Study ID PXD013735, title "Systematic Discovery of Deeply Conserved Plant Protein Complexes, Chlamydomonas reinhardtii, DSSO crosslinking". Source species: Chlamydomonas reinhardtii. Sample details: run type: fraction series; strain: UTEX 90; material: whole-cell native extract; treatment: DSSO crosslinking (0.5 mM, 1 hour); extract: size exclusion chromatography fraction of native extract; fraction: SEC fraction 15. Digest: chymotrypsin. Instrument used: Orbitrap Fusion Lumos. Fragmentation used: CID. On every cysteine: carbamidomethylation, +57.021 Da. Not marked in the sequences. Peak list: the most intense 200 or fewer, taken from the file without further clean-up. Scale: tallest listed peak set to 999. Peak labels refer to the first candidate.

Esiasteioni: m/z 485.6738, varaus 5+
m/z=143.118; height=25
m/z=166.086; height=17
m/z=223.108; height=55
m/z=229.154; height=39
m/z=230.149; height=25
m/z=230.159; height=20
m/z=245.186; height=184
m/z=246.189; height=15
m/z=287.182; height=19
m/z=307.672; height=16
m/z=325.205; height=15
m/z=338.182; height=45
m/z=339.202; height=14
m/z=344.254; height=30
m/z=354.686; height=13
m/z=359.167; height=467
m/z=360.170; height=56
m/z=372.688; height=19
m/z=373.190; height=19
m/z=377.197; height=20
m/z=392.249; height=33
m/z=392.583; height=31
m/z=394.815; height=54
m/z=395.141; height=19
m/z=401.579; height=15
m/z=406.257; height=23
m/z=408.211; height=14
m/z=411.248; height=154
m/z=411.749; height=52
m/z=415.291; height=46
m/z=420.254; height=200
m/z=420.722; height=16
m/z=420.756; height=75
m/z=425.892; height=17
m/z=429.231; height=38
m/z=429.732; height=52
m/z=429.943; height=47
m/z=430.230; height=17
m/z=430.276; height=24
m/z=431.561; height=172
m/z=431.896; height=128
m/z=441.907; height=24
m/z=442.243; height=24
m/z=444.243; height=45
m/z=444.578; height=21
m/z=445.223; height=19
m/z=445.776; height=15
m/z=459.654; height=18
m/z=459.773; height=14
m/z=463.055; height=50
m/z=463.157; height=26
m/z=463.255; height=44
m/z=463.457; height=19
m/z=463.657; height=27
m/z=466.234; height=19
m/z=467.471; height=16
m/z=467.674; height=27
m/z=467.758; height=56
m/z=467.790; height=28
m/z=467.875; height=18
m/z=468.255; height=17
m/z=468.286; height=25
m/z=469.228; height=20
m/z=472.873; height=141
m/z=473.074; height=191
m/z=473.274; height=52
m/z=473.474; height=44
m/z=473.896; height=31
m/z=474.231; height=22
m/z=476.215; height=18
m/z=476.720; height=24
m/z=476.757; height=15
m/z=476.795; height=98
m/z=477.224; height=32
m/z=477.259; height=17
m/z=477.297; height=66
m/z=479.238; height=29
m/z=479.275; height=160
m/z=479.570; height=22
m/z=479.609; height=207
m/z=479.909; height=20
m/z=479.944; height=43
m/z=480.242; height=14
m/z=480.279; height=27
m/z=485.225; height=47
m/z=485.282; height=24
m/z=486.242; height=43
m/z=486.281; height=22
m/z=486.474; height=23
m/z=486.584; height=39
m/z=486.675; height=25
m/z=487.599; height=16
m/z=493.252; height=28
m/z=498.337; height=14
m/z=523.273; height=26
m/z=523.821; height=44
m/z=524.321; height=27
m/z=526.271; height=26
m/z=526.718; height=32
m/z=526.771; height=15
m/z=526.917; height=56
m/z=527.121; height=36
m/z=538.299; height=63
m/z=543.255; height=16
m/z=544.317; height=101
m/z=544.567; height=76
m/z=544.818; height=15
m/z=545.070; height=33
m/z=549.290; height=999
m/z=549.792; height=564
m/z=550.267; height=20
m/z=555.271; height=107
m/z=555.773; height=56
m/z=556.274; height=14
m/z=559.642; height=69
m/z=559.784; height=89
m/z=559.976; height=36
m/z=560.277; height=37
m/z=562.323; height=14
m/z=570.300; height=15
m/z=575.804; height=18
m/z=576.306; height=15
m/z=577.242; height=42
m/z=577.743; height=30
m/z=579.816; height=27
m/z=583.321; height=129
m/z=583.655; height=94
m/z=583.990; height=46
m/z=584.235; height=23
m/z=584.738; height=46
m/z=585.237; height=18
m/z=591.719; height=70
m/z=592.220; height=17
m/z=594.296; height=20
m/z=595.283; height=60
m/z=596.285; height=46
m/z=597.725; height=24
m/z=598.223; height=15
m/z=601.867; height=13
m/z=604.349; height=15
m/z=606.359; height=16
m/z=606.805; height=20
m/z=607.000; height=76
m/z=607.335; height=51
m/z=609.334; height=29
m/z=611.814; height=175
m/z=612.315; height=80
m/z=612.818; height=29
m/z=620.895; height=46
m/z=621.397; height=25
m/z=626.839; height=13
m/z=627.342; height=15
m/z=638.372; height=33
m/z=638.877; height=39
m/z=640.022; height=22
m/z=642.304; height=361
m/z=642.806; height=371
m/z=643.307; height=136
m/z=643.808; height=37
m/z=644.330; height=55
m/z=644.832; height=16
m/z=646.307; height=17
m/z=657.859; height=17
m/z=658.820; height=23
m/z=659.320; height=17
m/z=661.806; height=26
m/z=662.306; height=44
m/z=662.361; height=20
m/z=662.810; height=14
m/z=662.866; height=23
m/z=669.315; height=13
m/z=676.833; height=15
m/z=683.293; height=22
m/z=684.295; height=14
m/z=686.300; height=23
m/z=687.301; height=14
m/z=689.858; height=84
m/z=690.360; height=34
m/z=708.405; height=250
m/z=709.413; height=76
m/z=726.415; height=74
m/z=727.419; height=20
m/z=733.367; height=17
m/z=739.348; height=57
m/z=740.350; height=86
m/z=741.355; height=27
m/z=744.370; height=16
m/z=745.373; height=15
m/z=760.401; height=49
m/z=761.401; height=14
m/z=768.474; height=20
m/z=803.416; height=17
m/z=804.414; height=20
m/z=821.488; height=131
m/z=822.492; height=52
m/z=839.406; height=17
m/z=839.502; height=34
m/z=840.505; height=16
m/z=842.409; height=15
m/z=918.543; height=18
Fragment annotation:
y10²⁺: 555.27
y11²⁺: 611.81
y11³⁺: 408.21
y13²⁺: 689.86
y16³⁺: 559.64
y17³⁺: 583.32
y18³⁺: 607.00
y19³⁺: 640.02
b5: 606.36
b6²⁺: 339.20
b9: 918.54
b9²⁺: 459.77
b10²⁺: 523.82
b12²⁺: 601.87
b12³⁺: 401.58
b14³⁺: 468.29
y10-CH4SO²⁺: 523.27
y11-CH4SO²⁺: 579.82
y13-CH4SO²⁺: 657.86
a2: 223.11
precursor-CH4SO⁵⁺: 472.87
precursor-CH4SO⁵⁺ iso1: 473.07
precursor-CH4SO⁵⁺ iso2: 473.27
precursor-CH4SO⁵⁺ iso3: 473.47
b10²⁺ iso1: 524.32
y10²⁺ iso1: 555.77
y10²⁺ iso2: 556.27
y16³⁺ iso1: 559.98
y17³⁺ iso1: 583.66
y17³⁺ iso2: 583.99
y18³⁺ iso1: 607.34
y11²⁺ iso1: 612.32
y11²⁺ iso2: 612.82
y13²⁺ iso1: 690.36
Top hit: SYKKVAAAVKGVLSAM[Oxidation]GRRSSEL
Conf.: 0.90
Modifications: oxidation on M16; Calculated monoisotopic mass: 2423.3319 Da; Intensity explained: 17%; Source protein: Fe-assimilating protein 1 (h43, Q9LD42); Location: 317-339; Organism: Chlamydomonas reinhardtii; Observed mass: 2423.333 Da